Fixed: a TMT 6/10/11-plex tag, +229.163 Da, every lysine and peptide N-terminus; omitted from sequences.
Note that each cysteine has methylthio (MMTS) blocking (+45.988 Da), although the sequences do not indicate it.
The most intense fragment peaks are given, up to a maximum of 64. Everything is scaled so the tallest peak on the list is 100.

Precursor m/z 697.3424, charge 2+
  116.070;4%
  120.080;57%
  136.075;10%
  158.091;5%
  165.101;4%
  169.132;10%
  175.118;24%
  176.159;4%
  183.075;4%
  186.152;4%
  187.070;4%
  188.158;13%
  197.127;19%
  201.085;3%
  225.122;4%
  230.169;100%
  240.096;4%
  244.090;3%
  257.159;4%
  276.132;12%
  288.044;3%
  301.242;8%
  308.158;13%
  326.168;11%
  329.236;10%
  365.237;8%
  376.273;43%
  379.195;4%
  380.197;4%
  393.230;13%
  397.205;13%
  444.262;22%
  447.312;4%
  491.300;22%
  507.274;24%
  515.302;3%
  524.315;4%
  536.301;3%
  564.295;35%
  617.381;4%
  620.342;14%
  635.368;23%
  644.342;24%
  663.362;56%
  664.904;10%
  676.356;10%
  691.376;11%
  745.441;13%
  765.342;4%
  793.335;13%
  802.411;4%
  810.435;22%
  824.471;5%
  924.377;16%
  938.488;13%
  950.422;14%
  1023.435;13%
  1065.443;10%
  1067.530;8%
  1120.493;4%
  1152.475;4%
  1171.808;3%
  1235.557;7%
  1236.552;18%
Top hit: VDAECMPVVR
Reliability: 0.99
Backbone bonds with an ion: 8 of 9
Neutral mass: 1392.670 Da
Residues whose order the peaks leave open: P7-V8
Explained peaks: tag ion = 230.169 | b4+ = 644.342 | y1+ = 175.118 | b2+ = 444.262 | b6+ = 924.377 | y8+ = 950.422 | b5+ = 793.335 | b1+ = 329.236 | y9+ = 1065.443 | a1+ = 301.242 | y1-NH3+ = 158.091 | y2-NH3+ = 257.159 | b8+ = 1120.493 | a5+ = 765.342 | b3+ = 515.302

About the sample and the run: Organisms in this study: Mus musculus and Rattus norvegicus. The digest was prepared with trypsin. Spectra from Q Exactive HF.